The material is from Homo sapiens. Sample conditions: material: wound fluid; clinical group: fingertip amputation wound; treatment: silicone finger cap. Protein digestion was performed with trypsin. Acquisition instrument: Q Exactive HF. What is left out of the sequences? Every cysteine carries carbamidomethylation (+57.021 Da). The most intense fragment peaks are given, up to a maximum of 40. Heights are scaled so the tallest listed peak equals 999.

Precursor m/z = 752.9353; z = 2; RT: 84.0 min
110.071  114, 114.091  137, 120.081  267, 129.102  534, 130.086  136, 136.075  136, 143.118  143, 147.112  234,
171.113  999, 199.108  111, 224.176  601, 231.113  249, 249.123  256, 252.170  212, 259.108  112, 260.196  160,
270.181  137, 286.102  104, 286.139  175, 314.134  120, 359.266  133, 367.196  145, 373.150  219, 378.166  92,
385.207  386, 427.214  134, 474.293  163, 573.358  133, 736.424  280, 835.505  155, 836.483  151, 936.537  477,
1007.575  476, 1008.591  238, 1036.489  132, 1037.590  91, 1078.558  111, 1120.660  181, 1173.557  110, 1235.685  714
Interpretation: VK(ac)DLATVYVDVLK
Probability correct: 0.75
Close rivals: (ac)-VKDLATVYVDVLK (0.15)
Measured neutral mass: 1503.856 Da
Assignments (first sequence): 129.102 y1-H2O, 130.086 y1-NH3, 136.075 Y immonium, 143.118 K(ac) immonium, 147.112 y1, 252.170 b2-H2O, 260.196 y2, 270.181 b2, 286.139 int. K(ac)D, 359.266 y3, 367.196 b3-H2O, 378.166 int. YVD, 385.207 b3, 474.293 y4, 573.358 y5, 736.424 y6, 936.537 y8, 1007.575 y9, 1120.660 y10, 1235.685 y11